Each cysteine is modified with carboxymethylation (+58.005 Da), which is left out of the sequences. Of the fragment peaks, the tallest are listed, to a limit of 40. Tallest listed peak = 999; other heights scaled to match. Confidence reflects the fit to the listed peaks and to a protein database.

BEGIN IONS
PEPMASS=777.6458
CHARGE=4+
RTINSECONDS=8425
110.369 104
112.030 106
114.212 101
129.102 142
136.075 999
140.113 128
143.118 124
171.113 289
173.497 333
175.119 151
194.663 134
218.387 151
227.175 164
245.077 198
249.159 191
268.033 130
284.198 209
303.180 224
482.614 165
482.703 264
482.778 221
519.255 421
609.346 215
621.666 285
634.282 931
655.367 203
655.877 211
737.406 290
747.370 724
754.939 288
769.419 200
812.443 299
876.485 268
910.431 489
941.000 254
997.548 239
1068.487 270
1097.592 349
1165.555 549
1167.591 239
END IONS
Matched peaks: {"y1 +R": 175.119, "y2 +Q": 303.180, "y4 +SE": 519.255, "y5 +D": 634.282, "y6 +L": 747.370, "y7 +Y": 910.431, "y10 +PSA": 1165.555, "b2 +VA": 171.113, "b3 +L": 284.198, "b13++": 655.367, "a2": 143.118, "internal LI": 227.175, "internal DE": 245.077, "immonium Y": 136.075}
Suggested sequence: VALALCLGKPADVYLIDEPSAYLDSEQR, fairly high
Theoretical neutral mass: 3106.5533 Da; Precursor error: +0.3 ppm; Bond coverage: 10 of 27; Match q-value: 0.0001; Protein match: ATP-binding cassette sub-family E member 1 (ABCE1, P61221); Protein positions: 470-497; Neutral mass: 3106.554 Da; Order not shown by the fragments: V1-A2, A4-V13, Y14-E18, P19-A21, S25-E26

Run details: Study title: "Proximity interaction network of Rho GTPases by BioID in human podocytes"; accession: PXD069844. Species: Homo sapiens. Sample conditions: material: immortalized podocytes, streptavidin pulldown. Protease: trypsin. What were the spectra measured on? Orbitrap Fusion.